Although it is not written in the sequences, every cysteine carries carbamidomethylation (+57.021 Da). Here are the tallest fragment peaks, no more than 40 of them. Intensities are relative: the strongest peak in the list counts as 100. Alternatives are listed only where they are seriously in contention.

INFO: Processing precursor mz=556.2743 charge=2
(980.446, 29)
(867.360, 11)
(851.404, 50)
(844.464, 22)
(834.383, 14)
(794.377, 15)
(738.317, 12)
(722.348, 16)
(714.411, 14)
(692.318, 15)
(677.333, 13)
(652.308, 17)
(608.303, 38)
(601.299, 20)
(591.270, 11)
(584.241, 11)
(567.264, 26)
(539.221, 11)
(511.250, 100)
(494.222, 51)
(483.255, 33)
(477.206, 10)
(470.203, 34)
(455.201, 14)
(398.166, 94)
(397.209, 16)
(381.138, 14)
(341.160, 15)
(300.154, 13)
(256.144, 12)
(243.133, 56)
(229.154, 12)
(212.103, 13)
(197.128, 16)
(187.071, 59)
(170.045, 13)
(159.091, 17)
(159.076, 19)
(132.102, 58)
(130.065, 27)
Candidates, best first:
#1 NPADLPWGEL | 0.99
Elemental formula: C51H74N12O16 | Calculated mass: 1110.5346 Da | Share of listed intensity explained: 73% | Bond coverage: 7 of 9 | Neutral mass: 1110.534 Da | Cleavage: one end was not made by the enzyme | Residues whose order the peaks leave open: N1-P2, A3-D4
Assignments:
132.102  y(1)
159.076  internal-AD-CO
159.091  Imm-W
187.071  internal-AD
212.103  b(2)
243.133  y(2)-H2O
300.154  y(3)-H2O
341.160  internal-PWG
381.138  b(4)-NH3
397.209  internal-PADL
398.166  b(4)
470.203  internal-PWGE
483.255  a(5)
494.222  b(5)-NH3
511.250  b(5)
601.299  y(5)
608.303  b(6)
794.377  b(7)
834.383  b(8)-NH3
851.404  b(8)
980.446  b(9)

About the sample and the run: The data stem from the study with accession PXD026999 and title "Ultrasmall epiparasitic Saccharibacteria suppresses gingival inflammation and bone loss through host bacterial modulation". The sample was obtained from Schaalia odontolytica. The sample: material: cell wall; medium: brain heart infusion (BHI) broth; time: 24 h growth; extract: mutanolysin-released cell wall proteins. The proteins underwent trypsin digestion. Mass spectrometer: Orbitrap Fusion.